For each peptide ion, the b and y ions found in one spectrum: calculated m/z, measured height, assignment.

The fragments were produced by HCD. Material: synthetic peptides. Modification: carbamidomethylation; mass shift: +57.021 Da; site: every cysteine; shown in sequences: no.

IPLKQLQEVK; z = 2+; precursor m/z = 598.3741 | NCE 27
```
Mz 147.113 Int 6 y(1),
Mz 211.144 Int 9 b(2),
Mz 246.181 Int 10 y(2),
Mz 324.228 Int 3 b(3),
Mz 375.224 Int 2 y(3),
Mz 436.764 Int 3 y(7)²⁺,
Mz 452.323 Int 3 b(4),
Mz 475.787 Int 3 b(8)²⁺,
Mz 493.306 Int 5 y(8)²⁺,
Mz 503.282 Int 2 y(4),
Mz 525.321 Int 3 b(9)²⁺,
Mz 541.832 Int 100 y(9)²⁺,
Mz 580.382 Int 2 b(5),
Mz 616.366 Int 3 y(5),
Mz 693.466 Int 2 b(6),
Mz 744.425 Int 8 y(6),
Mz 821.524 Int 2 b(7),
Mz 872.520 Int 8 y(7),
Mz 950.567 Int 7 b(8),
Mz 985.604 Int 8 y(8),
Mz 1049.635 Int 5 b(9),
Mz 1082.657 Int 4 y(9)
```

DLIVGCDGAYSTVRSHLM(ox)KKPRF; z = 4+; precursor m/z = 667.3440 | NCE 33
```
Mz 166.086 Int 10 y(1),
Mz 183.117 Int 4 y(4)³⁺,
Mz 229.118 Int 100 b(2),
Mz 322.187 Int 1 y(2),
Mz 342.202 Int 46 b(3),
Mz 411.736 Int 1 y(6)²⁺,
Mz 419.240 Int 6 y(3),
Mz 441.271 Int 4 b(4),
Mz 468.278 Int 4 y(7)²⁺,
Mz 534.968 Int 1 y(13)³⁺,
Mz 536.808 Int 1 y(8)²⁺,
Mz 547.335 Int 3 y(4),
Mz 580.324 Int 2 y(9)²⁺,
Mz 589.323 Int 3 y(14)³⁺,
Mz 613.002 Int 1 y(15)³⁺,
Mz 632.009 Int 15 y(16)³⁺,
Mz 658.374 Int 4 y(10)²⁺,
Mz 670.351 Int 8 y(17)³⁺,
Mz 675.430 Int 4 y(5),
Mz 707.909 Int 3 y(11)²⁺,
Mz 723.695 Int 15 y(18)³⁺,
Mz 742.702 Int 54 y(19)³⁺,
Mz 775.725 Int 29 y(20)³⁺,
Mz 801.948 Int 20 y(13)²⁺,
Mz 813.419 Int 3 y(21)³⁺,
Mz 822.465 Int 3 y(6),
Mz 883.480 Int 22 y(14)²⁺,
Mz 918.999 Int 6 y(15)²⁺,
Mz 935.549 Int 1 y(7),
Mz 947.509 Int 18 y(16)²⁺,
Mz 1005.023 Int 19 y(17)²⁺,
Mz 1085.038 Int 2 y(18)²⁺,
Mz 1113.549 Int 12 y(19)²⁺,
Mz 1163.083 Int 1 y(20)²⁺
```

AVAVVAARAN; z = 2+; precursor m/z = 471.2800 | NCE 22
```
Mz 133.061 Int 5 y(1),
Mz 171.113 Int 66 b(2),
Mz 204.098 Int 5 y(2),
Mz 242.150 Int 81 b(3),
Mz 251.640 Int 1 y(5)²⁺,
Mz 301.174 Int 12 y(6)²⁺,
Mz 341.218 Int 77 b(4),
Mz 350.709 Int 7 y(7)²⁺,
Mz 360.199 Int 9 y(3),
Mz 369.735 Int 2 b(8)²⁺,
Mz 386.227 Int 13 y(8)²⁺,
Mz 405.253 Int 1 b(9)²⁺,
Mz 431.236 Int 30 y(4),
Mz 435.761 Int 2 y(9)²⁺,
Mz 440.287 Int 20 b(5),
Mz 502.273 Int 73 y(5),
Mz 511.324 Int 7 b(6),
Mz 582.361 Int 2 b(7),
Mz 601.342 Int 100 y(6),
Mz 700.410 Int 23 y(7),
Mz 738.462 Int 4 b(8),
Mz 771.447 Int 41 y(8),
Mz 809.499 Int 3 b(9),
Mz 870.516 Int 1 y(9)
```

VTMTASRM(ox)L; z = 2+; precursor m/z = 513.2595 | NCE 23
```
Mz 132.102 Int 5 y(1),
Mz 201.123 Int 58 b(2),
Mz 279.137 Int 5 y(2),
Mz 332.164 Int 3 b(3),
Mz 347.681 Int 3 y(6)²⁺,
Mz 374.195 Int 2 b(7)²⁺,
Mz 413.202 Int 44 y(7)²⁺,
Mz 433.212 Int 11 b(4),
Mz 435.238 Int 4 y(3),
Mz 447.712 Int 12 b(8)²⁺,
Mz 463.725 Int 18 y(8)²⁺,
Mz 504.249 Int 69 b(5),
Mz 522.270 Int 26 y(4),
Mz 593.308 Int 47 y(5),
Mz 694.355 Int 76 y(6),
Mz 747.382 Int 6 b(7),
Mz 825.396 Int 100 y(7),
Mz 894.417 Int 4 b(8),
Mz 926.443 Int 22 y(8)
```

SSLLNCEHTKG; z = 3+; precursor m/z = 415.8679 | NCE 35
```
Mz 175.071 Int 75 b(2),
Mz 204.134 Int 39 y(2),
Mz 305.182 Int 53 y(3),
Mz 366.161 Int 36 y(6)²⁺,
Mz 423.182 Int 18 y(7)²⁺,
Mz 442.241 Int 72 y(4),
Mz 471.211 Int 16 b(8)²⁺,
Mz 479.724 Int 17 y(8)²⁺,
Mz 571.283 Int 46 y(5),
Mz 731.314 Int 84 y(6),
Mz 845.357 Int 100 y(7),
Mz 958.441 Int 37 y(8)
```

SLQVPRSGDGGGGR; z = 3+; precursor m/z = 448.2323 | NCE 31
```
Mz 173.595 Int 1 y(4)²⁺,
Mz 175.119 Int 3 y(1),
Mz 201.123 Int 11 b(2),
Mz 232.140 Int 1 y(2),
Mz 289.162 Int 1 y(3),
Mz 329.182 Int 6 b(3),
Mz 346.183 Int 1 y(4),
Mz 403.205 Int 21 y(5),
Mz 409.697 Int 2 y(9)²⁺,
Mz 458.223 Int 69 y(10)²⁺,
Mz 507.757 Int 48 y(11)²⁺,
Mz 518.232 Int 1 y(6),
Mz 571.787 Int 100 y(12)²⁺,
Mz 575.253 Int 2 y(7),
Mz 628.329 Int 1 y(13)²⁺,
Mz 662.285 Int 6 y(8)
```

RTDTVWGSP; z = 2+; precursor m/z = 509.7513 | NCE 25
```
Mz 116.071 Int 81 y(1),
Mz 203.103 Int 16 y(2),
Mz 260.124 Int 4 y(3),
Mz 287.153 Int 1 b(5)²⁺,
Mz 373.183 Int 3 b(3),
Mz 380.193 Int 6 b(6)²⁺,
Mz 408.704 Int 10 b(7)²⁺,
Mz 446.203 Int 4 y(4),
Mz 452.220 Int 8 b(8)²⁺,
Mz 474.231 Int 3 b(4),
Mz 573.299 Int 38 b(5),
Mz 759.378 Int 35 b(6),
Mz 816.400 Int 40 b(7),
Mz 903.432 Int 100 b(8)
```

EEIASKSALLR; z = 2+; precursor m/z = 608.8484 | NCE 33
```
Mz 175.119 Int 19 y(1),
Mz 259.092 Int 85 b(2),
Mz 288.203 Int 5 y(2),
Mz 344.229 Int 5 y(6)²⁺,
Mz 372.177 Int 18 b(3),
Mz 387.745 Int 13 y(7)²⁺,
Mz 401.287 Int 5 y(3),
Mz 423.264 Int 30 y(8)²⁺,
Mz 443.214 Int 3 b(4),
Mz 472.324 Int 13 y(4),
Mz 479.806 Int 42 y(9)²⁺,
Mz 530.246 Int 1 b(5),
Mz 544.327 Int 11 y(10)²⁺,
Mz 559.356 Int 64 y(5),
Mz 687.451 Int 34 y(6),
Mz 745.373 Int 1 b(7),
Mz 774.483 Int 89 y(7),
Mz 845.520 Int 100 y(8),
Mz 929.494 Int 1 b(9),
Mz 958.604 Int 29 y(9),
Mz 1042.578 Int 1 b(10),
Mz 1087.647 Int 1 y(10)
```